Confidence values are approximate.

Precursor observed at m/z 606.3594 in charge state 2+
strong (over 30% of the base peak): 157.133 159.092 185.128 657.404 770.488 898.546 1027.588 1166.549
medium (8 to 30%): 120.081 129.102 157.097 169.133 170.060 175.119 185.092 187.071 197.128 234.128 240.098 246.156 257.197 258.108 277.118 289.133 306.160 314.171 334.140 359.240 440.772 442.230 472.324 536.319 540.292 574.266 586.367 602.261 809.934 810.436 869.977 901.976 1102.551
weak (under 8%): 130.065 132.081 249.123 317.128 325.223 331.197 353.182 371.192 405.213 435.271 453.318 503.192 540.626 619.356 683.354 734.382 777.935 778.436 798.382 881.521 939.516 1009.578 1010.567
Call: ALEQIANLIAR
ID confidence: very high
Other contenders: none
Elemental formula: C53H94N16O16
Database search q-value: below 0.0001
Neutral mass: 1210.704 Da
Fragment assignments: a2 157.133, y1 175.119, b2 185.128, internal EQ-H2O 240.098, y2 246.156, internal EQ 258.108, b3 314.171, internal LEQ-H2O 353.182, y3 359.240, internal LEQ 371.192, b4 442.230, y4 472.324, y5 586.367, y6 657.404, y7 770.488, y8-NH3 881.521, y8 898.546, y9-H2O 1009.578, y9-NH3 1010.567, y9 1027.588
Further peaks fit a co-eluting peptide: WFEGVPSPVKKPGDVDM[Oxidation]TIFR [z=4] - y3 435.271, y4 536.319, y5 683.354, y6 798.382, y10 1166.549

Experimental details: Sample conditions: organism: Homo sapiens; method: Orbitrap Fusion Lumos, trypsin digest, EThcD. Digest: trypsin. Peptides were fragmented with HCD.